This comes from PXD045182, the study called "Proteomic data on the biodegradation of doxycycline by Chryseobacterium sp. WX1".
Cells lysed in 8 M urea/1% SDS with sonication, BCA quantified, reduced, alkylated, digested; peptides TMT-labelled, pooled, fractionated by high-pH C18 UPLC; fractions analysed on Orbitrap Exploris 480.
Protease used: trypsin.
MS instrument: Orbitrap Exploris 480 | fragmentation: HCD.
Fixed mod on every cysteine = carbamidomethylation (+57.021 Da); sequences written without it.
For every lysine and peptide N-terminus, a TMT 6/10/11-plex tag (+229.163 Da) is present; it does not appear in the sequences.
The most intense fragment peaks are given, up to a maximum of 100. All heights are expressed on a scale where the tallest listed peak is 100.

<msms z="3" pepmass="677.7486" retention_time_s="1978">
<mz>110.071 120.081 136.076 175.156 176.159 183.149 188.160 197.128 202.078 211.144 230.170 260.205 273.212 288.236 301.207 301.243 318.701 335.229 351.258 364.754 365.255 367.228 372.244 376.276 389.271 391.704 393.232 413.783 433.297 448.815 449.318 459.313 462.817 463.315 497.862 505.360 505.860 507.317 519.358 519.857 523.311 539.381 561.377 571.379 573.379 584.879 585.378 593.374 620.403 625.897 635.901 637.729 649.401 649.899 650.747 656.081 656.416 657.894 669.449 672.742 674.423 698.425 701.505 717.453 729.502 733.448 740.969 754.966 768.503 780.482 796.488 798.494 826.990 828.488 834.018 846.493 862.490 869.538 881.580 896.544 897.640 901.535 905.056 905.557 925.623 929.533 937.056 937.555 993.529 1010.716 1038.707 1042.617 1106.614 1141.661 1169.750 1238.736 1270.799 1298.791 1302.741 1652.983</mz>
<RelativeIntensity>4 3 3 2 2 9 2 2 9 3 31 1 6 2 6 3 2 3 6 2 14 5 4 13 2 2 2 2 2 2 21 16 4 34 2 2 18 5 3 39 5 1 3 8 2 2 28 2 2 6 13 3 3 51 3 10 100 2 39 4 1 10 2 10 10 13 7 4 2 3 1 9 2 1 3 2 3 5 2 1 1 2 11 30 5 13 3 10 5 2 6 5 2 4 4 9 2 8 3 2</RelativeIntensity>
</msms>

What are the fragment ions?
y1 +K	376.28
y2 +M[Oxidation]	523.31
y3^2+ +I	318.70
y4 +P	733.45
y4^2+	367.23
y5 +E	862.49
y6 +M	993.53
y7 +I	1106.61
y9 +PV	1302.74
b1 +A	301.21
b2 +A	372.24
b3 +K	729.50
b3^2+	365.26
b4^2+ +P	413.78
b5 +V	925.62
b5^2+	463.32
b6 +I	1038.71
b6^2+	519.86
b7 +M	1169.75
b7^2+	585.38
b8 +E	1298.79
b8^2+	649.90
b9^2+ +P	698.43
b10^2+ +I	754.97
b11^2+ +M[Oxidation]	828.49
y2-CH4SO	459.31
y4-CH4SO	669.45
y4-CH4SO^2+	335.23
y5-CH4SO	798.49
y6-CH4SO	929.53
y7-CH4SO	1042.62
y9-CH4SO	1238.74
a1	273.21
a3	701.51
a6	1010.72
a8	1270.80
precursor-CH4SO^3+	656.42
cleaved tag	230.17

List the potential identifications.
AAKPVIMEPIM[Oxidation]K, almost certain, 99%

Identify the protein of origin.
Elongation factor G (fusA, A0A1Z3W7D5, Chryseobacterium indologenes), residues 608 to 619.

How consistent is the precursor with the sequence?
Computed m/z 677.7486, giving 0.0 ppm error.

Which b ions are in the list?
b1, b2, b3, b4, b5, b6, b7, b8, b9, b10 and b11.

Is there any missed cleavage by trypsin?
The peptide contains none.